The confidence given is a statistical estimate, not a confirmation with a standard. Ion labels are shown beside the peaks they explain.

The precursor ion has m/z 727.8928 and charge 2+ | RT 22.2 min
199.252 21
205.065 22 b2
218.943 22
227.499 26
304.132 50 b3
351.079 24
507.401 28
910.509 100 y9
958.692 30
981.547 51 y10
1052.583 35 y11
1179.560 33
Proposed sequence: GM(ox)VVAAPGSVSAHKK
Confidence: 90%
Monoisotopic mass: 1453.7711 Da
Precursor error: -0.1 ppm
Intensity explained: 58%
Cleavages seen: 5 of 14
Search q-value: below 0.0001
Observed mass: 1453.771 Da
Stretches of unproven order: G1-M2, P7-K15

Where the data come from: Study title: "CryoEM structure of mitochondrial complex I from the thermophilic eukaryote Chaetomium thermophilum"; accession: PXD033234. The sample was taken from Thermochaetoides thermophila. Sample details: material: purified mitochondrial complex I. Enzyme: trypsin. The measurements used Orbitrap Fusion Lumos as the mass spectrometer and HCD for fragmentation.